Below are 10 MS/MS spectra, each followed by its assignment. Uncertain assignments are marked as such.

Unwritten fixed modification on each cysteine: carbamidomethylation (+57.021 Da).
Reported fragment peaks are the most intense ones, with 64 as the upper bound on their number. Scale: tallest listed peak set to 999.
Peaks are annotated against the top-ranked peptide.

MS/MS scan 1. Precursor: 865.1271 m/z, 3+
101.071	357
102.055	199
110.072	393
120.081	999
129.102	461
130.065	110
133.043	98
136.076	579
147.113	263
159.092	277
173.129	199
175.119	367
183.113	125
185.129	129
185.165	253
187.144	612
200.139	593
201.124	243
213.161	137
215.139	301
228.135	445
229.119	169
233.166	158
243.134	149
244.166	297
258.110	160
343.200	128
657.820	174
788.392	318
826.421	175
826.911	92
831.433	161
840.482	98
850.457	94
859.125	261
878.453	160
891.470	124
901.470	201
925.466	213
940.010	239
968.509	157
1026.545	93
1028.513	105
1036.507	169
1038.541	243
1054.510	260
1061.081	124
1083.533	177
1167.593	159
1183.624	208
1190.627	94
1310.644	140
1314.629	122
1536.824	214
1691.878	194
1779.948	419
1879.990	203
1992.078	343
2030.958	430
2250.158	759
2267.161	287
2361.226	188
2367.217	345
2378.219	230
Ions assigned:
101.07: imm Q
102.06: imm E
110.07: imm H
175.12: y1
187.14: a2
215.14: b2
343.20: b3
788.39: y6
826.42: y14 2+
859.13: precursor-NH3 3+
901.47: y7
940.01: y16 2+
1038.54: y8
1061.08: y18 2+
1310.64: y11
1536.82: y13
1691.88: b15
1779.95: y15
1992.08: y17
2250.16: y19
2361.23: y20-NH3
2378.22: y20
Candidate sequences: {"TLQEELVKDILSNAHIQNELER picked at isotope +1": "very high"}

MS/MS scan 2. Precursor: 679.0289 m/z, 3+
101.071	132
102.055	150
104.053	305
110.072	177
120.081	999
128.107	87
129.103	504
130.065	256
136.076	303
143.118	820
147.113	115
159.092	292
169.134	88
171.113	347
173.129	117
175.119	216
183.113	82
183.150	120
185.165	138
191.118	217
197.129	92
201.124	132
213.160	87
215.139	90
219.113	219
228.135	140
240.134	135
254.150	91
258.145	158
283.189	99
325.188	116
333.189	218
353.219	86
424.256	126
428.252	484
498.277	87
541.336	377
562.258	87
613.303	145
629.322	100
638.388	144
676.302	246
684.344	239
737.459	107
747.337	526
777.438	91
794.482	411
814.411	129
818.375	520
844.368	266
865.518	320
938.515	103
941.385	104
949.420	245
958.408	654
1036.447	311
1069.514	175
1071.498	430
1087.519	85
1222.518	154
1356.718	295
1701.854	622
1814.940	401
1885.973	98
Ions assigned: nothing assigned
Candidate sequences: no confident match

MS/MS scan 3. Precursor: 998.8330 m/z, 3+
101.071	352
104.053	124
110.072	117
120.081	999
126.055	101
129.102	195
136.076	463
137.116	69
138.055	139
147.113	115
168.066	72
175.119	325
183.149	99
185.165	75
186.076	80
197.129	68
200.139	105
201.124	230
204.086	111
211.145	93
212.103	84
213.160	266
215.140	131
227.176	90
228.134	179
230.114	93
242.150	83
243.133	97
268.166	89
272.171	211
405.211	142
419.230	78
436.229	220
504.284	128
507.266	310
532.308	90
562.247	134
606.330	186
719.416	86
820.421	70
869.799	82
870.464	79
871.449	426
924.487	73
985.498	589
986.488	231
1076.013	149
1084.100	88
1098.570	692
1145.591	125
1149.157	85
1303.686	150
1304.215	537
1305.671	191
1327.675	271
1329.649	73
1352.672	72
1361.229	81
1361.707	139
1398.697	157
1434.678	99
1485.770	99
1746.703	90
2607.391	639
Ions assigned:
101.07: imm Q
104.05: imm M
120.08: imm F
175.12: y1
185.17: a2
213.16: b2
436.23: y7 2+
562.25: y4
871.45: y7
985.50: y8
1098.57: y9
1327.68: y11
Candidate sequences: {"VLMSDGVN(deam)TLSSFMLATQLNPLVEEER": "moderate", "VLMSDGVNTLSSFMLATQLNPLVEEER picked at isotope +1": "very low"}

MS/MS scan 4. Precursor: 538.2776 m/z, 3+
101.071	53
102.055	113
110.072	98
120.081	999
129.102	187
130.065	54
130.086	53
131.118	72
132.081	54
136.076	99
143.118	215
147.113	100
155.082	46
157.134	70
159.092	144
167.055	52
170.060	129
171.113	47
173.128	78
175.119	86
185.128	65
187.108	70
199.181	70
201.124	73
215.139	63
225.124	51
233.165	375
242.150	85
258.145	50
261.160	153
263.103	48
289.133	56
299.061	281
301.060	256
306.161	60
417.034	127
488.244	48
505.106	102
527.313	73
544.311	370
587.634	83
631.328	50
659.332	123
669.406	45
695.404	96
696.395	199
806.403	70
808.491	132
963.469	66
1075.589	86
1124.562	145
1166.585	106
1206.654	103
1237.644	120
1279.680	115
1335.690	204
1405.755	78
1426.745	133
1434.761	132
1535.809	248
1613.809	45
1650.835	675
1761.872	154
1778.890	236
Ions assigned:
101.07: imm Q
110.07: imm H
120.08: imm F
159.09: imm W
306.16: a2
527.31: y4
631.33: y10-H2O 2+
1166.59: y9
1279.68: y10
1426.75: y11
Candidate sequences: {"WFLTCLHQPQFK(+8)": "very low", "LGGGQYGEVYVGVWK picked at isotope +1": "very low"}

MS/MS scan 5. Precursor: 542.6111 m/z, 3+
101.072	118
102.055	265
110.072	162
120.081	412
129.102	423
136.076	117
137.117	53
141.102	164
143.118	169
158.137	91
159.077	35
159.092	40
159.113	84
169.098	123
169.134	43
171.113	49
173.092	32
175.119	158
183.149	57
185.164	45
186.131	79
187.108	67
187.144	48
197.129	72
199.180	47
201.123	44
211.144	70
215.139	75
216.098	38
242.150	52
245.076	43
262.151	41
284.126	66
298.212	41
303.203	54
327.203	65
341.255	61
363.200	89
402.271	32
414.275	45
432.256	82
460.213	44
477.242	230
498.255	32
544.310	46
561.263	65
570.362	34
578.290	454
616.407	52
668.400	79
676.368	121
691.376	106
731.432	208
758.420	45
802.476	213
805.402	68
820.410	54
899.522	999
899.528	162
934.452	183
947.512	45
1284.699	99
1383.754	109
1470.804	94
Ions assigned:
102.06: imm E
120.08: imm F
175.12: y1
211.14: b2-NH3
262.15: y2
363.20: y3
414.28: b4
460.21: y4-NH3
477.24: y4
544.31: b5-NH3
561.26: y5-NH3
578.29: y5
676.37: b6
691.38: y6
820.41: y7
934.45: b8
Candidate sequences: {"KVSVFDEELTNTSR picked at isotope +1": "very high"}

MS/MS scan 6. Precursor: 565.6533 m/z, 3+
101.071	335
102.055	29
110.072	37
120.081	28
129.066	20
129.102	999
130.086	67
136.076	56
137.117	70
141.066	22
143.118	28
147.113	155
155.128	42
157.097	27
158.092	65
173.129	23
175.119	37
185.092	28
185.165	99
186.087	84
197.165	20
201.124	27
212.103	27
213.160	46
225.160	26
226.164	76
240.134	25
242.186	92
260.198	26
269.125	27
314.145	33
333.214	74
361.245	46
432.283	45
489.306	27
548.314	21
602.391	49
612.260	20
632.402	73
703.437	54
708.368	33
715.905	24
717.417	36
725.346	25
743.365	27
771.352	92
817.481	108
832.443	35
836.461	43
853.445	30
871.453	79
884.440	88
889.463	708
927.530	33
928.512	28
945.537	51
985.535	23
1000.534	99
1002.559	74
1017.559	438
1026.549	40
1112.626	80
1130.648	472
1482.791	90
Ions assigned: nothing assigned
Candidate sequences: no reliable match

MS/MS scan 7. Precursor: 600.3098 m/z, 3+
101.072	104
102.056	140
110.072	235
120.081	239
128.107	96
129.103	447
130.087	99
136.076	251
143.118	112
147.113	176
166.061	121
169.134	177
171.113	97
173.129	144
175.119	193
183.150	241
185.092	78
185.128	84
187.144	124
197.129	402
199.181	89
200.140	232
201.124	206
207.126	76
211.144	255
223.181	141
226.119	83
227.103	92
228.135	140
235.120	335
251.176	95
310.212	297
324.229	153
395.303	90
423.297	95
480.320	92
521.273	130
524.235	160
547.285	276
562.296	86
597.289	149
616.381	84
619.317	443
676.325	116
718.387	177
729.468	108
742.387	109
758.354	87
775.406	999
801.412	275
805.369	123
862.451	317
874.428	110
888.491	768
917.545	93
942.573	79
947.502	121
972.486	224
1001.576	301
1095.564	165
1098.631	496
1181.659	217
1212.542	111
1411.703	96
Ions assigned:
102.06: imm E
173.13: a2
175.12: y1
201.12: b2
547.29: y5
676.33: y6
805.37: y7
Candidate sequences: {"VTPEPAGINLEEPSTSR picked at isotope +2": "high"}

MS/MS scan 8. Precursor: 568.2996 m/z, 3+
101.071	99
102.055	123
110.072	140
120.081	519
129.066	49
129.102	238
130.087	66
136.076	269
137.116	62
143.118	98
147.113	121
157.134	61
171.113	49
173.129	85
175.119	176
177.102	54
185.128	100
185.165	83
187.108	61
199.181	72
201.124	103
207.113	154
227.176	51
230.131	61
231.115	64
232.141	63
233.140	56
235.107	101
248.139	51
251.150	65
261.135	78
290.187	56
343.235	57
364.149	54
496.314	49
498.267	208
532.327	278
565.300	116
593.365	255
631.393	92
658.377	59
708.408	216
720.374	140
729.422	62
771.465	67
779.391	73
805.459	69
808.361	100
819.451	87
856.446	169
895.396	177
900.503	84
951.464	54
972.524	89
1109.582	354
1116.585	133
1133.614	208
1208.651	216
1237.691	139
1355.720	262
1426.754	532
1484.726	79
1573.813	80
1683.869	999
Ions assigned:
101.07: a1
102.06: imm E
110.07: imm H
120.08: imm F
175.12: y1
248.14: a2
972.52: y9
1109.58: y10
1208.65: y11
1355.72: y12
1426.75: y13
1573.81: y14
Candidate sequences: {"QFAFVHLRDEAAAAR picked at isotope +1": "very high"}

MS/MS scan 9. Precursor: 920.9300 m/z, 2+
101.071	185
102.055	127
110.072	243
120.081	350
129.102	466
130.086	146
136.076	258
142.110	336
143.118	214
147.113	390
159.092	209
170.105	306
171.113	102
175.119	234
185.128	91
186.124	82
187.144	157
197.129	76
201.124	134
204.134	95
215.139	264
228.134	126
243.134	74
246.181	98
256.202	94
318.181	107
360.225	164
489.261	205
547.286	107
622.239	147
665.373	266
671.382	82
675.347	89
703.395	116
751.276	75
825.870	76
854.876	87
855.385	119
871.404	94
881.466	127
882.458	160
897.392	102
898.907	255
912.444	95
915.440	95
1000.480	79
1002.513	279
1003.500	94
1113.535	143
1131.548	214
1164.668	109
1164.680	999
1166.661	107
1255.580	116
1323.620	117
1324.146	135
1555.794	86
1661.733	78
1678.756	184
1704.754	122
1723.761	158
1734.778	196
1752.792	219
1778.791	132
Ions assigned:
101.07: imm Q
102.06: imm E
120.08: imm F
159.09: imm W
175.12: y1
186.12: b2
675.35: b6
Candidate sequences: {"KGFVENQTCTLSWDR": "very low"}

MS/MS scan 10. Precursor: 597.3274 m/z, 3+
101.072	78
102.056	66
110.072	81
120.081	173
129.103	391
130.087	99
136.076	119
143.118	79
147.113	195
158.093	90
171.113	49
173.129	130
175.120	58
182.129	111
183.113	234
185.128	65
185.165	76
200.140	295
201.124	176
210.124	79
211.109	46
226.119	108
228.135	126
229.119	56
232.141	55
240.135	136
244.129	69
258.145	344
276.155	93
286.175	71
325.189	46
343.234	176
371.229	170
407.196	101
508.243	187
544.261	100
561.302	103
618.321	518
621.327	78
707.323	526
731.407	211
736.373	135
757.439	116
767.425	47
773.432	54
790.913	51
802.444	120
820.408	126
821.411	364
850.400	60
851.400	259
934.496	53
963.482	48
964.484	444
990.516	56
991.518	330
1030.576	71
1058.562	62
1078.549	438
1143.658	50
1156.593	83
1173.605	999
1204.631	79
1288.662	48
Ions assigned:
102.06: imm E
120.08: imm F
158.09: y1-NH3
175.12: y1
226.12: b2-H2O
232.14: y2
244.13: b2
325.19: b3-H2O
561.30: y5
618.32: y6
731.41: y7
773.43: y15 2+
802.44: y8
1030.58: a10
1058.56: b10
1204.63: y12
Candidate sequences: {"DKVNKPTGFALGSIEGR picked at isotope +1": "very high"}

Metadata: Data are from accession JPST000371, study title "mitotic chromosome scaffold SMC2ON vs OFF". The sample derives from Gallus gallus. Proteins were cut into peptides with trypsin. Acquired on LTQ Orbitrap Velos.